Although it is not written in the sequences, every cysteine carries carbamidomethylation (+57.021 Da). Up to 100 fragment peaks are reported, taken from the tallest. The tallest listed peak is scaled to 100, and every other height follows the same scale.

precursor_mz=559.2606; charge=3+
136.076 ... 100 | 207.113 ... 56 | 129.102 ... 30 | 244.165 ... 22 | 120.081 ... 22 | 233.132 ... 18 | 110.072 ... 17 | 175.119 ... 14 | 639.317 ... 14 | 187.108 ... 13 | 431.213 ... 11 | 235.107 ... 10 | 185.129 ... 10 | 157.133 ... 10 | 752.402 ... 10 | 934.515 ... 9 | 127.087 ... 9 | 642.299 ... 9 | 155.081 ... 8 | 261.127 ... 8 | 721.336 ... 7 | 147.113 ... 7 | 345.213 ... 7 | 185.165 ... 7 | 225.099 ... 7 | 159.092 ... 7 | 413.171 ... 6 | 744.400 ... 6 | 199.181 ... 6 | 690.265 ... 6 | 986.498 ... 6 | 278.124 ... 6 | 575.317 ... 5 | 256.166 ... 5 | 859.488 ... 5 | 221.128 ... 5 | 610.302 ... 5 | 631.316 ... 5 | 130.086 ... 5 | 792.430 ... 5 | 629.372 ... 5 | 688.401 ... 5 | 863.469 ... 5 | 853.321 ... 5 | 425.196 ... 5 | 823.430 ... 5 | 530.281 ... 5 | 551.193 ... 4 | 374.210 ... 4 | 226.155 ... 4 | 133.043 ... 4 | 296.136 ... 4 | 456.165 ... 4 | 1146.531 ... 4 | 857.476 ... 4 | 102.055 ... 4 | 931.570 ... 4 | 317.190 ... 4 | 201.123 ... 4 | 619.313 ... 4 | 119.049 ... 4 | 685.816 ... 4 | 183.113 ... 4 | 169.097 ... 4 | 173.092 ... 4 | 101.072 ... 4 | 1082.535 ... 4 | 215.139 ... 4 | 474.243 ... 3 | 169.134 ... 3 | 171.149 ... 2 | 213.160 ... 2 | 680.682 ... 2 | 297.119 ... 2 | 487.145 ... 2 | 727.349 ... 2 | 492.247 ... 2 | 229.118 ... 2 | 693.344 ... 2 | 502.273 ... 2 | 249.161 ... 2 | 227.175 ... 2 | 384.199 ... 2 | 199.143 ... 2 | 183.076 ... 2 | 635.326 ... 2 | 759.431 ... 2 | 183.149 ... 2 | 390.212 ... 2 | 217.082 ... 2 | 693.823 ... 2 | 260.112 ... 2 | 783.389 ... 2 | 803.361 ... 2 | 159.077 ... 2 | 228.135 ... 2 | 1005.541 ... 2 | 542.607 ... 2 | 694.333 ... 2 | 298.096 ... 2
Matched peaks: 147.11 y1 +K; 244.17 y2 +P; 345.21 y3 +T; 492.25 y4 +M(+15.99); 639.32 y5 +F; 752.40 y6 +L; 823.43 y7 +A; 986.50 y8 +Y; 1146.53 y9 +C; 642.30 y10(2+) +H; 685.82 y11(2+) +S; 721.34 y12(2+) +A; 235.11 b2 +AY; 690.27 b6; 853.32 b7 +Y; 129.10 y1-H2O; 130.09 y1-NH3; 226.16 y2-H2O; 474.24 y4-H2O; 575.32 y5-CH4SO; 688.40 y6-CH4SO; 1082.54 y9-CH4SO; 610.30 y10-CH4SO(2+); 207.11 a2; 157.13 int(AL-CO); 159.08 int(AS); 185.13 int(AL); 225.10 int(SH); 278.12 int(ASH-H2O); 296.14 int(ASH); 298.10 int(HC); 456.17 int(ASHC); 110.07 imm(H); 120.08 imm(F); 133.04 imm(C(cam)); 136.08 imm(Y)
Call: AYASHCYALFM(+15.99)TPK - very high, 99%
Chemical formula: C76H110N18O21S2
Error: +3.9 ppm
Matched intensity: 60%
Cleavages seen: 12 of 13
Protein: C-type lectin domain-containing protein (LOC101081885, A0ABI7VYN0)
Position in protein: 135-148
Measured neutral mass: 1674.760 Da

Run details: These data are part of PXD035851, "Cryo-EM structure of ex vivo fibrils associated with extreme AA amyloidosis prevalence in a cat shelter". The sample is from Felis catus. Sample conditions: strain: domestic short hair; material: kidney; health: AA amyloidosis with renal failure; setting: animal shelter. Proteins were digested with trypsin. Peptides were fragmented with HCD and the spectra were recorded on Q Exactive.